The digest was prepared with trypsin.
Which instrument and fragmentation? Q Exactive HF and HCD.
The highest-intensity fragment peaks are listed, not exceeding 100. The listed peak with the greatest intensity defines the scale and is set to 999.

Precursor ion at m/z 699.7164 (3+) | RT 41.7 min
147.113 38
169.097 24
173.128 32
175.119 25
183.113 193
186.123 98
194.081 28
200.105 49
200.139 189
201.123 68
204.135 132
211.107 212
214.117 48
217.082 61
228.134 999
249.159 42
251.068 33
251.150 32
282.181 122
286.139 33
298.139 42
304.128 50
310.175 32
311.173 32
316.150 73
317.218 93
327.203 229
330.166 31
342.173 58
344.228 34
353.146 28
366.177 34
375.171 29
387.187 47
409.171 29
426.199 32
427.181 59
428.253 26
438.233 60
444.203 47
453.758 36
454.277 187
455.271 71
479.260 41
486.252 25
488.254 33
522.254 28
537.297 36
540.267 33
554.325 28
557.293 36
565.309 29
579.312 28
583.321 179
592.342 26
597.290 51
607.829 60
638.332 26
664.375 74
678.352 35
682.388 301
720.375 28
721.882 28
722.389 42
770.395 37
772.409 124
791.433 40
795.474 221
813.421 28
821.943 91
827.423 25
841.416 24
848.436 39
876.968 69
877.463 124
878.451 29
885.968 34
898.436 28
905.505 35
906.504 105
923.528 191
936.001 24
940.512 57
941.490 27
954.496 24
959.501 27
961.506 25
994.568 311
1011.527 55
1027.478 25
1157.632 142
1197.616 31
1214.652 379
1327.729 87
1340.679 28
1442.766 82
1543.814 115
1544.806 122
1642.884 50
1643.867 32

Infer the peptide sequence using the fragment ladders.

Taking the precursor at m/z 699.7164 with its charge of 3+, we get a neutral mass of 2096.127 Da.

y ladder, read from the C-terminal end, beginning with water plus a proton (19.018):
y1 147.113: +128.095 = K
y2 204.135: +57.022 = G
y3 317.218: +113.083 = L/I
y4 454.277: +137.059 = H
y5 583.321: +129.044 = E
y6 682.388: +99.067 = V
y7 795.474: +113.086 = L/I
y8 923.528: +128.054 = Q
y9 994.568: +71.040 = A
y10 1157.632: +163.064 = Y
y11 1214.652: +57.020 = G
y12 1327.729: +113.077 = L/I
y13 1442.766: +115.037 = D
y14 1543.814: +101.048 = T
y15 1642.884: +99.070 = V
The last y ion falls 454.25 short of MH+, which corresponds to an unresolved gap

b series, reading in from the N-terminus, initial value a proton (1.007):
b2 228.134: +227.127 = perhaps A + R, or L/I + N, or Q + V (order unknown)
b3 327.203: +99.069 = V
b5 554.325: +227.122 = perhaps A + R, or L/I + N, or Q + V (order unknown)
b7 770.395: +216.070 = perhaps D + T, or E + S (order unknown)
b9 940.512: +170.117 = perhaps A + V, or G + L/I (order unknown)
b(n) 1643.867: +703.355 = an unresolved gap

Across the two ladders, b 327.203 to the complement of y 1642.884: 128.05 = Q

Reading, N- to C-terminus: <227.127>VQVTDLGYAQLVEHLGK (unresolved stretches are given as masses). L = Leu or Ile.

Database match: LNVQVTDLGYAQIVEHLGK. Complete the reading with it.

The gap of 227.127 is LN, calculated 227.127.
Total: 2096.127 Da calculated, 2096.127 Da from the precursor.

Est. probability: 0.99
Fragment annotation:
y1	147.113
y2	204.135
y3	317.218
y4	454.277
y5	583.321
y6	682.388
y7	795.474
y8	923.528
y9	994.568
y10	1157.632
y10(2+)	579.312
y11	1214.652
y11(2+)	607.829
y12	1327.729
y12(2+)	664.375
y13	1442.766
y13(2+)	721.882
y14	1543.814
y14(2+)	772.409
y15	1642.884
y15(2+)	821.943
y16(2+)	885.968
b2	228.134
b3	327.203
b5	554.325
b7	770.395
b9	940.512
b15	1643.867
y2-H2O	186.123
y5-H2O	565.309
y8-NH3	906.504
y8-NH3(2+)	453.758
y11-NH3	1197.616
y15-NH3(2+)	813.421
y16-H2O(2+)	876.968
y16-NH3(2+)	877.463
b2-NH3	211.107
b3-NH3	310.175
b4-NH3	438.233
b5-NH3	537.297
a2	200.139
int(VT-CO)	173.128
int(VT-H2O)	183.113
int(AQ)	200.105
int(VT)	201.123
int(NV)	214.117
int(TD)	217.082
int(HL)	251.150
int(DLG)	286.139
int(VTD-H2O)	298.139
int(VTD)	316.150
int(TDL)	330.166
int(VEH)	366.177
int(TDLG)	387.187
int(VQVT)	428.253
int(IVEH)	479.260
y13(2+) iso1	722.389
y14 iso1	1544.806